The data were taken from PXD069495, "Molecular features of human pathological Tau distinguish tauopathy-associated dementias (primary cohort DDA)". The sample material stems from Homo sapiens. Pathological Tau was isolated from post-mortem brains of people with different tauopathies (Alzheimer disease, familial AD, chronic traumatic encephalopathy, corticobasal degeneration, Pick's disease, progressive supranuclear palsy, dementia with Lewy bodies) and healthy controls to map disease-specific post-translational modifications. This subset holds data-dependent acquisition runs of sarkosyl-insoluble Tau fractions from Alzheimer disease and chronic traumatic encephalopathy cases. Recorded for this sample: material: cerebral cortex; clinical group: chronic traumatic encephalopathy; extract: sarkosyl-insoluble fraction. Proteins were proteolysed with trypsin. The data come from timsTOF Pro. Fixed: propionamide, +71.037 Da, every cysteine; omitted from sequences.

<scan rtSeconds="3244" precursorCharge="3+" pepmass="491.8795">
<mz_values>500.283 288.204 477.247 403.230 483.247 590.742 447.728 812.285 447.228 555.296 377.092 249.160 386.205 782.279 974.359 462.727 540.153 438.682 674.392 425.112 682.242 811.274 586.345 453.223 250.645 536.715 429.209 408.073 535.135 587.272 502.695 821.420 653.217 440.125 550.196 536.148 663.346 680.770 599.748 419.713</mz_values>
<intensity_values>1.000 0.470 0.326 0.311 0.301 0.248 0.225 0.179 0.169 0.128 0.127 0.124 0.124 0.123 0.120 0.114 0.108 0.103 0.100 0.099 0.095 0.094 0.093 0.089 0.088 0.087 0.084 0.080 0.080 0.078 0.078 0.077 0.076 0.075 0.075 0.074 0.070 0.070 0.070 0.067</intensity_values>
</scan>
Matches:
  LYPPSAEYPDLR and an iron(III) ion in place of three protons (+52.911 Da), position not fixed by the fragments (0.40)
  other (0.60)
Fragment annotation:
249.160	a(2)
250.645	y(4)(2+)
288.204	y(2)
386.205	y(3)-17
403.230	y(3)
500.283	y(4)
535.135	int. PPSAE[Cation:Fe]
663.346	y(5)
680.770	y(11)(2+)